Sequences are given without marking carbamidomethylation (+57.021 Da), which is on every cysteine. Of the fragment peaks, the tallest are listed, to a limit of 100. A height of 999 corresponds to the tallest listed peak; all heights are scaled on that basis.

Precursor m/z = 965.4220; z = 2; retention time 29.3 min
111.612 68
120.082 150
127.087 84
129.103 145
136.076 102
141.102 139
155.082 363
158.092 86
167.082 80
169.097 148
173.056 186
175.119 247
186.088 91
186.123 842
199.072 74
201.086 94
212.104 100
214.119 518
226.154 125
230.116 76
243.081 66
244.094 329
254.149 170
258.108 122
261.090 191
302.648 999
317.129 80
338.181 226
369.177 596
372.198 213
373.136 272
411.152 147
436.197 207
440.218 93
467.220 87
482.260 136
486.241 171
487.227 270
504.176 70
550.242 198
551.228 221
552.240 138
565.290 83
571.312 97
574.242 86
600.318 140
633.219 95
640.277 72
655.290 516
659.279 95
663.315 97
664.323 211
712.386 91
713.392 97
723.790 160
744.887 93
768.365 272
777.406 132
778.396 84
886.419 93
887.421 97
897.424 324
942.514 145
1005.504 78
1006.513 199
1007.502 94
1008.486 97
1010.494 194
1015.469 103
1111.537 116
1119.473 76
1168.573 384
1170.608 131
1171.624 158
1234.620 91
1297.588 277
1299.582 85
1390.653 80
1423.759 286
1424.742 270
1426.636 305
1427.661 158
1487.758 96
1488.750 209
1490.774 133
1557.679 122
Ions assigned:
y1 +R: 175.12
y2 +Y: 338.18
y3 +E: 467.22
y5 +GM: 655.29
y6 +I: 768.37
y7 +E: 897.42
y8 +L: 1010.49
y9 +T: 1111.54
y10 +G: 1168.57
y11 +E: 1297.59
y12 +E: 1426.64
y13 +M: 1557.68
b2 +DG: 173.06
b3 +A: 244.09
b4 +E: 373.14
b5 +M: 504.18
b6 +E: 633.22
y1-NH3: 158.09
int GAE: 258.11
immonium Y: 136.08
Match: DGAEMEEGTLEIGMEYR
Match confidence: 99%
PTMs: none | Calculated monoisotopic mass: 1928.8132 Da | Precursor error: +8.4 ppm | Organism: Brachypodium distachyon

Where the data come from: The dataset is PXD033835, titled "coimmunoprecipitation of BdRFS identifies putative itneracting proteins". Species of origin: Brachypodium distachyon. Recorded for this sample: material: leaf; health: healthy; extract: co-immunoprecipitation eluate, in-gel trypsin digest. Protease used: trypsin. Spectra from Q Exactive HF, fragmentation method HCD.